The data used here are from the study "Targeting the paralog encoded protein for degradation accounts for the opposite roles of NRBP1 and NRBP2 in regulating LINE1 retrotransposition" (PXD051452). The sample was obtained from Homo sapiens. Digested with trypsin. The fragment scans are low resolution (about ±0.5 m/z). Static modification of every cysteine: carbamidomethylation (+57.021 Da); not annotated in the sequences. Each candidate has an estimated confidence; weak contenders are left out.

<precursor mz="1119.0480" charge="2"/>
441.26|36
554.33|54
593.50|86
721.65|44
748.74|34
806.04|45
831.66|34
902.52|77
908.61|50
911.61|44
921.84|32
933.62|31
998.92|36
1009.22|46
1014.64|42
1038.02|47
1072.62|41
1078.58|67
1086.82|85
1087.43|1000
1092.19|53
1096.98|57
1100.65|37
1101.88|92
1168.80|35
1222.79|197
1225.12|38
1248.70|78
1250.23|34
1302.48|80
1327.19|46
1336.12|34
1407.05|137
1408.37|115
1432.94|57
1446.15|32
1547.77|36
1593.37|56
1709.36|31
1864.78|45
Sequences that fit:
1. [Acetyl]-MATEVAADALGEEWKGYVVR | 0.35
Identified fragments: 593.50 y5+, 721.65 y6+, 831.66 b8+, 902.52 b9+, 1072.62 b11+, 1222.79 y10+, 1407.05 y12+